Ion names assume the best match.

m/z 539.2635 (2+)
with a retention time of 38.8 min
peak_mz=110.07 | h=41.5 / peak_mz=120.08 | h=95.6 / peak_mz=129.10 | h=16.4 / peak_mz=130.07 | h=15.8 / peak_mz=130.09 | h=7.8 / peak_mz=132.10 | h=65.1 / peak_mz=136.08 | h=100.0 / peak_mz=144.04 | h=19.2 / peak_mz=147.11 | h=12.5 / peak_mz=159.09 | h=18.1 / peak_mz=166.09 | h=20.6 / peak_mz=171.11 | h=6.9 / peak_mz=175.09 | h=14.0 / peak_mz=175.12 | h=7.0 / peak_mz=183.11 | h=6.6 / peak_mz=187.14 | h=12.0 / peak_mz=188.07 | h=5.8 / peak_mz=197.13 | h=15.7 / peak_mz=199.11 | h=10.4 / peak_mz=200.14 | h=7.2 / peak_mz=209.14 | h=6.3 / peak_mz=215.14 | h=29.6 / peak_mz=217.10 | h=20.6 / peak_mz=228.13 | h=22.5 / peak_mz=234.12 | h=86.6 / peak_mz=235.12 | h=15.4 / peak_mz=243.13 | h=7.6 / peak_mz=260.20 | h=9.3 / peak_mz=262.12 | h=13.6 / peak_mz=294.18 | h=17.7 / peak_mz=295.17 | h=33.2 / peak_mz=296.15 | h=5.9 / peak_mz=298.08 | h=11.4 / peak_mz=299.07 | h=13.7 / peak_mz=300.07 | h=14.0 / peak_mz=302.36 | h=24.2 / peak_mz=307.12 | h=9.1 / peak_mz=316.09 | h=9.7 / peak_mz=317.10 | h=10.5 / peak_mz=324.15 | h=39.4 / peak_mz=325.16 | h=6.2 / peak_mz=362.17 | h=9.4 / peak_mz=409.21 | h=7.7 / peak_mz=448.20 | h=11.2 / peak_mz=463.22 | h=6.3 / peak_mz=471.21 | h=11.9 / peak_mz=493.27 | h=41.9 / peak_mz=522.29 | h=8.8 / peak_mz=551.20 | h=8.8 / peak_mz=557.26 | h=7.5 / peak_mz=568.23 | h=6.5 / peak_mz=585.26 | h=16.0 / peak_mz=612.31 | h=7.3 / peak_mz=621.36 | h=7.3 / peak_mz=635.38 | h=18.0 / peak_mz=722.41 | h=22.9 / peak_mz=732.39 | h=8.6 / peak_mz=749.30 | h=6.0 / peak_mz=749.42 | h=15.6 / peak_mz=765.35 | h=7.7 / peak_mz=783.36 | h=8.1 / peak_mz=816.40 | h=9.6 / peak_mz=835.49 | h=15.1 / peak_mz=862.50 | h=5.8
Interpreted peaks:
* 110.07 = imm(H)
* 120.08 = imm(F)
* 132.10 = y1+
* 136.08 = imm(Y)
* 159.09 = imm(W)
* 171.11 = internal PT-CO
* 199.11 = internal PT
* 234.12 = a2+
* 235.12 = internal HP
* 262.12 = b2+
* 295.17 = y2+
* 296.15 = internal WH-CO
* 324.15 = internal WH
* 362.17 = internal PTY
* 448.20 = b3+
* 471.21 = internal FWH
* 493.27 = y4+
* 557.26 = a4+
* 568.23 = b4-NH3+
* 585.26 = b4+
* 612.31 = y5-H2O+
* 765.35 = b6-H2O+
* 783.36 = b6+
* 816.40 = y6+
Candidate: NFWHPTYL (prob. 95%)
PTMs: none
Chemical formula: C54H68N12O12
Calculated mass: 1076.5080 Da
Matched intensity: 57%
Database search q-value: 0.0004
Peptide ends: one end was not made by the enzyme

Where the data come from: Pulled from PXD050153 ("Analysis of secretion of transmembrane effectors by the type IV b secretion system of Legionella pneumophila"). Origin (species): Legionella pneumophila. Sucrose gradient membrane fractionation into 12 fractions, optional 8 M urea extraction, SDS-PAGE, in-gel trypsin/chymotrypsin digestion; Easy-nLC 1200 reversed phase 57 or 87 min gradient, Q Exactive HF data-dependent HCD. The sample was digested using trypsin. MS/MS fragmentation: HCD.